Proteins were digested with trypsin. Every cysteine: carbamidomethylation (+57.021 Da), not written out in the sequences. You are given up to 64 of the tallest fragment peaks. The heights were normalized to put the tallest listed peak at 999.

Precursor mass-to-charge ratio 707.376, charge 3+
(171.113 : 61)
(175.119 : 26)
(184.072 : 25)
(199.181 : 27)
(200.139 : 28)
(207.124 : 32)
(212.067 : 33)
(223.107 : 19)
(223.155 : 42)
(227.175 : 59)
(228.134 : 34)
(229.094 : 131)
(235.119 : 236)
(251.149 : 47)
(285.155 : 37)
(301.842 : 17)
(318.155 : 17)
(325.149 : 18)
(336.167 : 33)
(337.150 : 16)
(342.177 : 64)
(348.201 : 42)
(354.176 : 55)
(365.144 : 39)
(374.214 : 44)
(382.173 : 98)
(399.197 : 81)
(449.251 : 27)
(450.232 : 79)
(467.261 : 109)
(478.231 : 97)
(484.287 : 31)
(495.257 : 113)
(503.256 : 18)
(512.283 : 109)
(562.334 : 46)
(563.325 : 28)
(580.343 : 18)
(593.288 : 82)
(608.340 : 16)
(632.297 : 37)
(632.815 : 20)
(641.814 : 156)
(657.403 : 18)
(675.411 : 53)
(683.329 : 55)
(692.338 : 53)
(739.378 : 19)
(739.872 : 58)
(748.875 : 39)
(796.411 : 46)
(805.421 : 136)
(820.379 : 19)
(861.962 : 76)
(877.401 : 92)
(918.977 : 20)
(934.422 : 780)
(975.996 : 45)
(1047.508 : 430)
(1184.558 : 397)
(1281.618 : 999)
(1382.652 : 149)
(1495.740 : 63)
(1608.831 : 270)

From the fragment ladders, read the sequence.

From precursor m/z 707.376 and charge 3+, the neutral mass comes to 2119.106 Da.

y ions, from the C-terminus, starting at water plus a proton (19.018):
y1 175.119: +156.101 = R
y3 374.214: +199.095 = possibly A + Q (order not shown)
y4 503.256: +129.042 = E
y5 632.297: +129.041 = E
y7 820.379: +188.082 = possibly S + T (order not shown)
y8 877.401: +57.022 = G
y9 934.422: +57.021 = G
y10 1047.508: +113.086 = L/I
y11 1184.558: +137.050 = H
y12 1281.618: +97.060 = P
y13 1382.652: +101.034 = T
y14 1495.740: +113.088 = L/I
y15 1608.831: +113.091 = L/I
From the final y ion to the full peptide (MH+): 511.28 = a gap, not read here

b ions in order from the N-terminus, measured from a proton (1.007):
b2 171.113: +170.106 = possibly A + V, or G + L/I (order not shown)
b3 285.155: +114.042 = N
b4 399.197: +114.042 = N
b5 512.283: +113.086 = L/I

These steps get as far as <170.106>NNLLLTPHLGG<188.082>EE<199.095>R, leaving the gaps open. L = Leu or Ile.

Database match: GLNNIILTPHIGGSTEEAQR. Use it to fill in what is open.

170.106 = GL (calculated 170.106)
188.082 = ST (calculated 188.080)
199.095 = AQ (calculated 199.096)
Its calculated mass is 2119.102 Da, and the precursor gives 2119.106.

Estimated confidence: 99%
Fragment matches: 171.113 [b2], 175.119 [y1], 199.181 [int II-28], 200.139 [int LN-28], 207.124 [int PH-28], 223.155 [int HI-28], 227.175 [int II], 228.134 [int LN], 229.094 [int NN], 235.119 [int PH], 251.149 [int HI], 285.155 [b3], 318.155 [int TPH-18], 336.167 [int TPH], 342.177 [int LNN], 348.201 [int PHI], 374.214 [y3], 382.173 [b4-17], 399.197 [b4], 449.251 [int LTPH], 484.287 [a5], 495.257 [b5-17], 503.256 [y4], 512.283 [b5], 608.340 [b6-17], 632.297 [y5], 683.329 [y13-17^2], 739.378 [y14-18^2], 739.872 [y14-17^2], 796.411 [y15-17^2], 820.379 [y7], 877.401 [y8], 934.422 [y9], 1047.508 [y10], 1184.558 [y11], 1281.618 [y12], 1382.652 [y13], 1495.740 [y14], 1608.831 [y15]